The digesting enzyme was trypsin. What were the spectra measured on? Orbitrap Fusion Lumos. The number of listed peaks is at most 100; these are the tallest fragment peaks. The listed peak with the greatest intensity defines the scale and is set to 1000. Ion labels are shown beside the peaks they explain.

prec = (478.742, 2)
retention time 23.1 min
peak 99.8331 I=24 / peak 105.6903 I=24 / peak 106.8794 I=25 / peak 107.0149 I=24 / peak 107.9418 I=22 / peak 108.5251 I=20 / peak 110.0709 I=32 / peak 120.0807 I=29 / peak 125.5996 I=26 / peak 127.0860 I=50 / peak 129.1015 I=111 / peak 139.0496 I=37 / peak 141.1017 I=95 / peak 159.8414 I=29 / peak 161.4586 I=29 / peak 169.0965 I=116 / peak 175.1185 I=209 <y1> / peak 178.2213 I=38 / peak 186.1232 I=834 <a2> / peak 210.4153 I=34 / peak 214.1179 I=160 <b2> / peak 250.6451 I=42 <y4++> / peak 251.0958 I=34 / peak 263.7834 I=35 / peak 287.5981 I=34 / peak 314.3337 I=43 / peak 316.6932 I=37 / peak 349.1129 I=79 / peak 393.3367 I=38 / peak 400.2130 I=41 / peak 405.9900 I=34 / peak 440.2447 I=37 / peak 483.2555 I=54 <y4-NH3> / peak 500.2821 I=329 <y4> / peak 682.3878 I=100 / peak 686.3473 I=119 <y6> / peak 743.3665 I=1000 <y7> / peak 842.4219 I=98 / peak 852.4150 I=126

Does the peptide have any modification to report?
No, none.

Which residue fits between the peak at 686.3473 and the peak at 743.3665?
The difference is 57.0192, which corresponds to glycine (G), residue mass 57.0215.

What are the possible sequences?
NVGGEPIDR, probability 99%

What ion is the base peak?
m/z 743.3665 = y7; the last 7 residues (GGEPIDR), charge 1+.